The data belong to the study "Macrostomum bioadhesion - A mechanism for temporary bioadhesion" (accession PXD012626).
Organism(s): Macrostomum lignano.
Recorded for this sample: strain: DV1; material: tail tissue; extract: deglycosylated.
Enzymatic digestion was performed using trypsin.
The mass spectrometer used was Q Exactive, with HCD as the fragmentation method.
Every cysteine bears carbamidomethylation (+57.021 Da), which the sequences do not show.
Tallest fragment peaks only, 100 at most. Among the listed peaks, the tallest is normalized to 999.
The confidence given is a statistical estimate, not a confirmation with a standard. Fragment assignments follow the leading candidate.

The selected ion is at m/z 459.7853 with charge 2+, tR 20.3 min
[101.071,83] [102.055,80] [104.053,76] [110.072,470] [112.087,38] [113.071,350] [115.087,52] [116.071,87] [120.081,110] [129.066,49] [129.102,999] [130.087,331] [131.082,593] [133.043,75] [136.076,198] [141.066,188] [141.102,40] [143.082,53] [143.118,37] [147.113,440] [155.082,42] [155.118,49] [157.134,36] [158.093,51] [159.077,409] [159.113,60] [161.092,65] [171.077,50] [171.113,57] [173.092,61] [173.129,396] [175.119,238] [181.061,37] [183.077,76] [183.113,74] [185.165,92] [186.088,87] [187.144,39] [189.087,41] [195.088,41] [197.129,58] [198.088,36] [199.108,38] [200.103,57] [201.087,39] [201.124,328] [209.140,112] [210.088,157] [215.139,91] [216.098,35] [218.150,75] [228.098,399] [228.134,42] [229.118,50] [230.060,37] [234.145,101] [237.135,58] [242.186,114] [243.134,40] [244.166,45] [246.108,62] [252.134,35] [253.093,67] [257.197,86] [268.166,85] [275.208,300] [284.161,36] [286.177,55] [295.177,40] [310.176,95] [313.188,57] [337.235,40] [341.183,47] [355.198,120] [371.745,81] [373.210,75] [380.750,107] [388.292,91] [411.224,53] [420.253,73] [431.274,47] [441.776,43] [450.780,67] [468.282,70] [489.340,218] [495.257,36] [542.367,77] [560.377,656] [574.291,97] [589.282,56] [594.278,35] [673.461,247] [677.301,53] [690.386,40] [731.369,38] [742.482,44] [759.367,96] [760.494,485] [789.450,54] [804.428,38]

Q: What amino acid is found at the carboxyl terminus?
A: K, lysine.

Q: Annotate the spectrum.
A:
129.102,y1-H2O
130.087,y1-NH3
131.082,a2
141.066,b2-H2O
147.113,y1
159.077,b2
228.098,b3-H2O
246.108,b3
257.197,y2-H2O
268.166,internal-LAT-H2O
275.208,y2
286.177,internal-LAT
337.235,y6++
341.183,b4-H2O
371.745,y7-H2O++
373.210,internal-TSLA
380.750,y7++
388.292,y3
431.274,y8++
450.780,p-H2O++
489.340,y4
542.367,y5-H2O
560.377,y5
673.461,y6
742.482,y7-H2O
760.494,y7

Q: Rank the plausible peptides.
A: GTSLATIKK
Assignment confidence: 0.99

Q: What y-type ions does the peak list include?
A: y1, y2, y3, y4, y5, y6, y7 and y8.

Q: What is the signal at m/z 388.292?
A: The peak at m/z 388.292 is y3: the last 3 residues (IKK), charge 1+.